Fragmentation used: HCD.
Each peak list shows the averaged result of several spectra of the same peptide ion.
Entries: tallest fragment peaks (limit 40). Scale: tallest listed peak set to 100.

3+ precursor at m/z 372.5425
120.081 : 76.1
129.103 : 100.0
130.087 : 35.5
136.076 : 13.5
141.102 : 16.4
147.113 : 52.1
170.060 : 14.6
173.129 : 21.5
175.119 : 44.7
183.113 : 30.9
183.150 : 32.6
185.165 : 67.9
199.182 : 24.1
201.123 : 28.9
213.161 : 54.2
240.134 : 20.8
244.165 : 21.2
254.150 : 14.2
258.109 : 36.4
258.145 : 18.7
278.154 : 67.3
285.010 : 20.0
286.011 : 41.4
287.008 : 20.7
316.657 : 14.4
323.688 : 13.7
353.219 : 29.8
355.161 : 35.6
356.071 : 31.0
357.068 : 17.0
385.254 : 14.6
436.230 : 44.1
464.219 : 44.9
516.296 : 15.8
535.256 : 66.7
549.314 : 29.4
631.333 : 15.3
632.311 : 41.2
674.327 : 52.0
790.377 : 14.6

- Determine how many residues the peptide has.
  It has 11 residues.

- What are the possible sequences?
  1) VLISAPAGEMK (confidence 99%)

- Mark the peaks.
  y1-H2O (129.103); y1-NH3 (130.087); y1 (147.113); a2 (185.165); b2 (213.161); internal-APA (240.134); internal-AGE (258.109); y2 (278.154); y6 2+ (316.657); internal-PAGE (355.161); y4 (464.219); y5 (535.256); y6 (632.311); y8 (790.377)

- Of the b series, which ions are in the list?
  b2.

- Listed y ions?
  y1, y2, y4, y5, y6 and y8.

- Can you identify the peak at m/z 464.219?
  m/z 464.219: y4, the last 4 residues (GEMK), charge 1+.